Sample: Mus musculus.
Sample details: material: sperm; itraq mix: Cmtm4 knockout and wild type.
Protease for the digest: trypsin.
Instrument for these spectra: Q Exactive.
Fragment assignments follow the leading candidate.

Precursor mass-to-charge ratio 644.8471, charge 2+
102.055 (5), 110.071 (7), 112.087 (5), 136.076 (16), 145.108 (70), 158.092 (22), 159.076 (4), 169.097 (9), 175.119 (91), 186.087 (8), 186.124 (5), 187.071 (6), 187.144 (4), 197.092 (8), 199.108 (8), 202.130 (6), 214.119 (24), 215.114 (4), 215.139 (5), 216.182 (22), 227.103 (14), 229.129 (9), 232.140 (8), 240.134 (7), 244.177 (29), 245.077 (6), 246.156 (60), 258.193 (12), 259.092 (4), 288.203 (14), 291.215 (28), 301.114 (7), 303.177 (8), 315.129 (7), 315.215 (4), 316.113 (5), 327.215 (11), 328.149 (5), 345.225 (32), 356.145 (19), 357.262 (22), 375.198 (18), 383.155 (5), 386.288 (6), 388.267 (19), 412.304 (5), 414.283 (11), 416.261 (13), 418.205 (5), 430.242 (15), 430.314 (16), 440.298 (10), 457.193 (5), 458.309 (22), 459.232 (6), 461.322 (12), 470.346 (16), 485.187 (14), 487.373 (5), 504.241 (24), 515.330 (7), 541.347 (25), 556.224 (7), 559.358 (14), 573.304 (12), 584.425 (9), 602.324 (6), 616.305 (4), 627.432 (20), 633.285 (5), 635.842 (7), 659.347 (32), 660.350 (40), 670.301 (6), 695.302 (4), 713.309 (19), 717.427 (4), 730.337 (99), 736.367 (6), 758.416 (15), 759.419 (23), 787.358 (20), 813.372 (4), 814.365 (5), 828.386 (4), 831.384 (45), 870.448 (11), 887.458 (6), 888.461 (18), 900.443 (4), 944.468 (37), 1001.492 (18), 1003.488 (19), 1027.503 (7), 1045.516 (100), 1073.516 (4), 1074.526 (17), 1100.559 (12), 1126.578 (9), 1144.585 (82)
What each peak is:
- 175.119: y_1 +R
- 246.156: y_2 +A
- 375.198: y_3 +E
- 504.241: y_4 +E
- 633.285: y_5 +E
- 730.337: y_6 +P
- 831.384: y_7 +T
- 944.468: y_8 +L
- 1045.516: y_9 +T
- 244.177: b_1 +(itraq4)-V
- 345.225: b_2 +T
- 458.309: b_3 +L
- 559.358: b_4 +T
- 158.092: y_1-NH3
- 229.129: y_2-NH3
- 713.309: y_6-NH3
- 813.372: y_7-H2O
- 814.365: y_7-NH3
- 1027.503: y_9-H2O
- 327.215: b_2-H2O
- 440.298: b_3-H2O
- 541.347: b_4-H2O
- 216.182: a_1
- 430.314: a_3
- 635.842: precursor-H2O^2
- 187.144: internal-TL-CO
- 199.108: internal-TP
- 215.139: internal-TL
- 227.103: internal-PE
- 259.092: internal-EE
- 328.149: internal-TPE
- 356.145: internal-PEE
- 457.193: internal-TPEE
- 485.187: internal-PEEE
- 556.224: internal-PEEEA
- 102.055: immonium E
- 112.087: immonium R-NH3
- 145.108: whole tag
Proposed peptide: (itraq4)-VTLTPEEEAR (99%)
Precursor error: +0.3 ppm
Intensity explained: 54%
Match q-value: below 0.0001
Taxon: Mus musculus
Precursor neutral mass: 1287.680 Da